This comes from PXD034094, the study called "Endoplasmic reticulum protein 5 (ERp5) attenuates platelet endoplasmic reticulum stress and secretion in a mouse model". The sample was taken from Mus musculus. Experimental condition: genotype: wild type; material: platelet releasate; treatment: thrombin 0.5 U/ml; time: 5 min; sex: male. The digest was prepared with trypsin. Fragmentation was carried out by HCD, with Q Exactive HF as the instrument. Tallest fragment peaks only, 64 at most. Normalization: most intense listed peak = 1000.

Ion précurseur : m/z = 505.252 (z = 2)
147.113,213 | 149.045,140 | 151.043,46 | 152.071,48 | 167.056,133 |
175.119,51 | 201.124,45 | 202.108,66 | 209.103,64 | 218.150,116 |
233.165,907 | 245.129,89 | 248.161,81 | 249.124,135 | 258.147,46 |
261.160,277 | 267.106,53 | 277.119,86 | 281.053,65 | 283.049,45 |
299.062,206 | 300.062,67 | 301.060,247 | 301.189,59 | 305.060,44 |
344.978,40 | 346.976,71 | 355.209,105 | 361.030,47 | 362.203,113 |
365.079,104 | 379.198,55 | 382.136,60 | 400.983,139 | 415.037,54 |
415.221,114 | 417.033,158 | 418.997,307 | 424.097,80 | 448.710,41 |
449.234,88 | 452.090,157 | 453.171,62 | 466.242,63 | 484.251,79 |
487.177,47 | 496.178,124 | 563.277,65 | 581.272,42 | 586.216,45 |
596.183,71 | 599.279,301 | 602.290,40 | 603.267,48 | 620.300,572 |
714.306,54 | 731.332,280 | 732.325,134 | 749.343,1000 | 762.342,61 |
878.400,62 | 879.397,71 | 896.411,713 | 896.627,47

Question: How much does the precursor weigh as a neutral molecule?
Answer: With 1.00728 as the proton mass, (m/z − 1.00728) × 2 = 1008.489 Da.

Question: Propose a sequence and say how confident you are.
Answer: IFEGNSNTK - 99%

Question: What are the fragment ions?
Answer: 147.11 y1+; 233.17 a2+; 248.16 y2+; 249.12 internal FE-CO; 261.16 b2+; 277.12 internal FE; 362.20 y3+; 448.71 y8++; 449.23 y4+; 563.28 y5+; 602.29 y6-H2O+; 603.27 y6-NH3+; 620.30 y6+; 731.33 y7-H2O+; 749.34 y7+; 762.34 b7+; 878.40 y8-H2O+; 896.41 y8+

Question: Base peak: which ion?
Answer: m/z 749.343, ion y7+, the last 7 residues (EGNSNTK), charge 1+.

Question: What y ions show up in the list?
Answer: y1, y2, y3, y4, y5, y6, y7 and y8.